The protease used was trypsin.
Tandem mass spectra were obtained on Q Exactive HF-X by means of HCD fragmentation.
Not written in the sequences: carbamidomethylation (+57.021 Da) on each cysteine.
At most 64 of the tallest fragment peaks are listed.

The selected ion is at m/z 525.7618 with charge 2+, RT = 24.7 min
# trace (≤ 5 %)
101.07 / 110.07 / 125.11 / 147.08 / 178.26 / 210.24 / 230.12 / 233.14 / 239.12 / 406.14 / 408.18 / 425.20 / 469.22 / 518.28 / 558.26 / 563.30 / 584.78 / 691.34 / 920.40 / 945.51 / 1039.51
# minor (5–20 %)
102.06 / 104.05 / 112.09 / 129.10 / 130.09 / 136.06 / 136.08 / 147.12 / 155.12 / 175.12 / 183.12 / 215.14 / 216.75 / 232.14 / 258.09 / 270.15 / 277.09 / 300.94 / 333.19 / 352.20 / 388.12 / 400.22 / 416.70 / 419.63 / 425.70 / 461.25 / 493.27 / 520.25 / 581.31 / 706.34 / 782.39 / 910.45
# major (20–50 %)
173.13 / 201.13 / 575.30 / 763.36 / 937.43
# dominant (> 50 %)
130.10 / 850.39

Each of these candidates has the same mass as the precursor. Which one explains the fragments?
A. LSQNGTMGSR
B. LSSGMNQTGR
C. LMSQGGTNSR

Pick B, LSSGMNQTGR. Matched b and y ion counts: 6 for A, 12 for B and 3 for C.

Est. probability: 99%
Identified fragments:
* 101.07 = immonium Q
* 104.05 = immonium M
* 112.09 = immonium R-NH3
* 173.13 = a2
* 175.12 = y1
* 183.12 = b2-H2O
* 201.13 = b2
* 230.12 = internal QT
* 232.14 = y2
* 270.15 = b3-H2O
* 333.19 = y3
* 416.70 = y8-H2O(2+)
* 425.70 = y8(2+)
* 461.25 = y4
* 469.22 = y9(2+)
* 558.26 = y5-NH3
* 575.30 = y5
* 706.34 = y6
* 763.36 = y7
* 850.39 = y8
* 920.40 = y9-NH3
* 937.43 = y9